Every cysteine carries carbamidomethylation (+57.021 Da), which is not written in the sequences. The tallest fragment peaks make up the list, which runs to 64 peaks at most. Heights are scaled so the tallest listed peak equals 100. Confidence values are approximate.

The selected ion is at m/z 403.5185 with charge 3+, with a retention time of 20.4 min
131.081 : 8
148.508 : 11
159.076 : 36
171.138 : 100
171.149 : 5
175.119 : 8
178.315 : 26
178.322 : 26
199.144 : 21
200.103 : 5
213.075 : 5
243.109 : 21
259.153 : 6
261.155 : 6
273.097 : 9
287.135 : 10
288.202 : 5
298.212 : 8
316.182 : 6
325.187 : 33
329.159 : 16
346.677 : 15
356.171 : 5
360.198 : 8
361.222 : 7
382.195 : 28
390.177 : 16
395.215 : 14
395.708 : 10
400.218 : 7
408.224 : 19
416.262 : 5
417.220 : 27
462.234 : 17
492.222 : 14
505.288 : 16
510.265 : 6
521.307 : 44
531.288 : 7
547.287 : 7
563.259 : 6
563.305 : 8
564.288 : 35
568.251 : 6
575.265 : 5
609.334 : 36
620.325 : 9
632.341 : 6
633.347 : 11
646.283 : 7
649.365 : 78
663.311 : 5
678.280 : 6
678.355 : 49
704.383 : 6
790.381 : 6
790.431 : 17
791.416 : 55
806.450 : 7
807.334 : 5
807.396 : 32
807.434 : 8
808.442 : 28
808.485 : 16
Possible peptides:
* GKAEEMADAMR - 0.90
PTMs: none; Calculated monoisotopic mass: 1207.5325 Da; Intensity explained: 5%; Cleavages seen: 5 of 10; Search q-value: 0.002; Order not fixed by the main ion series: K2-E5, D8-M10
Fragment ions: 175.119 [y1], 492.222 [y4], 563.259 [y5], 568.251 [z10++], 646.283 [b6], 663.311 [c6], 678.280 [z6]

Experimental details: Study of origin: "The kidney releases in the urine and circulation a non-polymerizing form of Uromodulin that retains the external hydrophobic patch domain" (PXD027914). Conditions of this sample: organism: Homo sapiens; method: Orbitrap Fusion Lumos, trypsin digest, EThcD. Proteins were subjected to digestion with trypsin. Fragment ions were generated by EThcD.